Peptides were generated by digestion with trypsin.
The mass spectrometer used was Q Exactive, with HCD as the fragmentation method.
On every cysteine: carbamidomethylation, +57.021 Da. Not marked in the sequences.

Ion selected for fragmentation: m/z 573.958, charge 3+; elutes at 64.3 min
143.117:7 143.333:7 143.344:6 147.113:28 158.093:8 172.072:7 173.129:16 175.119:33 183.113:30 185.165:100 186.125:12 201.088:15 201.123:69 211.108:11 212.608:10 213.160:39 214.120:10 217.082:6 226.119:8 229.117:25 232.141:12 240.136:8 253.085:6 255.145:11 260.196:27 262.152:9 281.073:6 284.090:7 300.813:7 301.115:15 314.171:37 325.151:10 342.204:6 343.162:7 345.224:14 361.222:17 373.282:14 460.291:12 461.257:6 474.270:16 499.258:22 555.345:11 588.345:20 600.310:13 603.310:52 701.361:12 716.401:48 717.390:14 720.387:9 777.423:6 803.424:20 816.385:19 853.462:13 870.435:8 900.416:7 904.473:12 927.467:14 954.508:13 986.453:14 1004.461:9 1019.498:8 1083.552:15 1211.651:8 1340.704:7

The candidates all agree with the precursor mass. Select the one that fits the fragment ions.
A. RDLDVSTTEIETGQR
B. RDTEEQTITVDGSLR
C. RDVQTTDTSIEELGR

C fits best. How many b and y ions does each candidate match? 1 for A, 1 for B and 14 for C.

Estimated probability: 99%
Interpreted peaks: 158.093: y1-NH3, 175.119: y1, 232.141: y2, 343.162: int. DVQ, 345.224: y3, 474.270: y4, 499.258: b4, 600.310: b5, 603.310: y5, 701.361: b6, 716.401: y6, 803.424: y7, 816.385: b7, 900.416: b8-NH3, 904.473: y8, 986.453: b9-H2O, 1004.461: b9, 1019.498: y9